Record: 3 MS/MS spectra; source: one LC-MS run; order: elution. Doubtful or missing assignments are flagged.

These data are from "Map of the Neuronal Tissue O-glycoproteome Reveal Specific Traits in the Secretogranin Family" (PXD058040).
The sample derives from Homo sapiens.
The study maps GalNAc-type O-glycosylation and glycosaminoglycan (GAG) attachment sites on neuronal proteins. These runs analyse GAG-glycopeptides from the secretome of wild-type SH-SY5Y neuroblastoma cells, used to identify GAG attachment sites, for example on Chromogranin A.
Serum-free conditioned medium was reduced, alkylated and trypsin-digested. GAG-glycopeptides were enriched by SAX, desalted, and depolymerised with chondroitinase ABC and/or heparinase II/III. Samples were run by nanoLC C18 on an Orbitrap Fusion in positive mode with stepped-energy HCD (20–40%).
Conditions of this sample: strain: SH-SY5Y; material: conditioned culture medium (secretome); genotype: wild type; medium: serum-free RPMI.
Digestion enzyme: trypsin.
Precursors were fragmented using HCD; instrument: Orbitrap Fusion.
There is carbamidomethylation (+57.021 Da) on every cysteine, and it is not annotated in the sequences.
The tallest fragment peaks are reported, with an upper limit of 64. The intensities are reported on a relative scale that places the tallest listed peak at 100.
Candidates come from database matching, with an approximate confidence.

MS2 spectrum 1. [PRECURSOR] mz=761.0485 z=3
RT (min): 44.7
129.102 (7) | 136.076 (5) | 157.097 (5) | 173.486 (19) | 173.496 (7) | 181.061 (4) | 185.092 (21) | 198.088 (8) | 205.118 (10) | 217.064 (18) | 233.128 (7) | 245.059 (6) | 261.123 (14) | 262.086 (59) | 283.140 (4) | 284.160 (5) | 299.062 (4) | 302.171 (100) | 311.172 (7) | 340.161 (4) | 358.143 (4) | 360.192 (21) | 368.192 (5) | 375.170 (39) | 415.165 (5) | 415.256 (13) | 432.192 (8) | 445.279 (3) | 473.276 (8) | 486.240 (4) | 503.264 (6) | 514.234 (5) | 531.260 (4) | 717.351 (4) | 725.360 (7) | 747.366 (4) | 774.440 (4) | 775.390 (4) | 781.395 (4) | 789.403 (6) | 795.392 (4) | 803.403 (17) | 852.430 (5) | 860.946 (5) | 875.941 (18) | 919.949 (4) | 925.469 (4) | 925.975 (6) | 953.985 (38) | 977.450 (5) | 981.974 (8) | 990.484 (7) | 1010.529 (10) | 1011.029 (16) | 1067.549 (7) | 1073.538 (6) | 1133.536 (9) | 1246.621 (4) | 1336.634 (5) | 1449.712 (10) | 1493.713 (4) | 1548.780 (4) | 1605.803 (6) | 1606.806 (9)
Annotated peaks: int GV-CO at 129.102, Imm-Y at 136.076, int GV at 157.097, int PS at 185.092, b2-CH4SO at 198.088, y2 at 205.118, int PY-CO at 233.128, b2-NH3 at 245.059, int PY at 261.123, b2 at 262.086, y3-H2O at 284.160, y3 at 302.171, b3-CH4SO at 311.172, b3-NH3 at 358.143, int PYV at 360.192, b4-CH4SO at 368.192, b3 at 375.170, b4-NH3 at 415.165, y4 at 415.256, b4 at 432.192, int PYVL at 473.276, a5 at 503.264, b5-NH3 at 514.234, b5 at 531.260, y7 at 774.440, y14-NH3^2 at 803.403, y16^2 at 875.941, y17^2 at 925.469, y17^2 iso1 at 925.975, y18^2 at 953.985, b18-NH3^2 at 981.974, b18^2 at 990.484, y19^2 at 1010.529, y19^2 iso1 at 1011.029, y20^2 at 1067.549, y14-NH3 at 1605.803, y14-NH3 iso1 at 1606.806
Candidates: {"M[+15.9949]NLGVGAYRDDNGKPYVLPSV": 0.90}
Formula: C100H157N27O32S
Error: +1.2 ppm
Source protein: Aspartate aminotransferase, mitochondrial (GOT2, P00505)

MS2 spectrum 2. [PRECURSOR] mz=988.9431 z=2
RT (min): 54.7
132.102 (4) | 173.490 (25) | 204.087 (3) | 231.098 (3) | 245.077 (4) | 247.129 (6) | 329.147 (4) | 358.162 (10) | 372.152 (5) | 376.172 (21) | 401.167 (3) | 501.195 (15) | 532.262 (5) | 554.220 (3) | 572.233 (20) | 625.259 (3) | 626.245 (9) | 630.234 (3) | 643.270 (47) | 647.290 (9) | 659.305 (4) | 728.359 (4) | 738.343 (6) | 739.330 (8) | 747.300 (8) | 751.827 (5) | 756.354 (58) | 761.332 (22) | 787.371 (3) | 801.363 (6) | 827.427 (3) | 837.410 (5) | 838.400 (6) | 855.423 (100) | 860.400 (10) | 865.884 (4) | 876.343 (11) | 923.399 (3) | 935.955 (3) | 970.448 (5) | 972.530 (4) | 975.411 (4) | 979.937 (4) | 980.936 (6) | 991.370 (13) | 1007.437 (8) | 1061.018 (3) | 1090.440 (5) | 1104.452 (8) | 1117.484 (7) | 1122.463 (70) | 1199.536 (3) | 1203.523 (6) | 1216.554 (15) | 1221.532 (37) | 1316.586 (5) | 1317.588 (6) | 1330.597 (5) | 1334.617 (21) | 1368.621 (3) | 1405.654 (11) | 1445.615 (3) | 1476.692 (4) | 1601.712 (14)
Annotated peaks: y1 at 132.102, int ED at 245.077, y2 at 247.129, int QEA at 329.147, y3-H2O at 358.162, b3 at 372.152, y3 at 376.172, int DGVE at 401.167, b4 at 501.195, y5 at 532.262, b5-H2O at 554.220, b5 at 572.233, b6-H2O at 625.259, b6-NH3 at 626.245, b6 at 643.270, y6 at 647.290, a7 at 728.359, b7-H2O at 738.343, b7-NH3 at 739.330, b7 at 756.354, y7 at 761.332, a8 at 827.427, b8-H2O at 837.410, b8-NH3 at 838.400, b8 at 855.423, y8 at 860.400, b9 at 970.448, precursor-H2O^2 at 979.937, y9 at 1007.437, y10-H2O at 1104.452, b10 at 1117.484, y10 at 1122.463, b11-NH3 at 1199.536, y11-H2O at 1203.523, b11 at 1216.554, y11 at 1221.532, y12-NH3 at 1317.588, b12 at 1330.597, y12 at 1334.617, y13 at 1405.654, b13 at 1445.615, y14 at 1476.692, b15 at 1601.712
Candidates: {"DQQEAALVDM[+15.9949]VNDGVEDL": 0.99}
Formula: C80H129N21O35S
Error: +1.8 ppm
Source protein: Glutathione S-transferase P (GSTP1, P09211)

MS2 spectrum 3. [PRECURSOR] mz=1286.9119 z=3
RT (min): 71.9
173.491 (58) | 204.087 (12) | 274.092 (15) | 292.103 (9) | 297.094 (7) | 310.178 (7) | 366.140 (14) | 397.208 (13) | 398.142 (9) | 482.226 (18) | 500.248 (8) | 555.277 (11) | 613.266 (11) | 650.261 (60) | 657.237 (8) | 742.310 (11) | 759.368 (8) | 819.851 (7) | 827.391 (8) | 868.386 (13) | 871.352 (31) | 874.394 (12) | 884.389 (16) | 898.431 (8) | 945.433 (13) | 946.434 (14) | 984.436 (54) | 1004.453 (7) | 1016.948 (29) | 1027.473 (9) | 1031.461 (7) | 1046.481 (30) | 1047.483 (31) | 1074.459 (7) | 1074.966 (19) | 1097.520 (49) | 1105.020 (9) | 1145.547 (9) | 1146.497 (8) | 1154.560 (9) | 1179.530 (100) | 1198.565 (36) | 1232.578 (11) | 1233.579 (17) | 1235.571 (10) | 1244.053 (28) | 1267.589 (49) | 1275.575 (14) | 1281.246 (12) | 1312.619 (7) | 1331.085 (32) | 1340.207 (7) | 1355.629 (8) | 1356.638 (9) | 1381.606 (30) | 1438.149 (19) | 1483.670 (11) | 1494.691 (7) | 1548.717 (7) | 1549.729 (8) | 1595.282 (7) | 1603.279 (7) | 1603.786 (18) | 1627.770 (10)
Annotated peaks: y2 at 297.094, y3 at 398.142, b5 at 500.248, b8 at 827.391, y7 at 884.389, b9 at 898.431, b10 at 1027.473, y8 at 1031.461, y9 at 1146.497, precursor-NH3^3 at 1281.246, b15 at 1627.770
Candidates: {"SLGQNPTEAELQDMINEVDADGNGTIDFPEFLTM[+15.9949]M": 0.80, "SLGQNPTEAELQDMINEVDADGNGTIDFPEFLTMM[+15.9949]": 0.10}
Source protein: Calmodulin-1 (CALM1, P0DP23)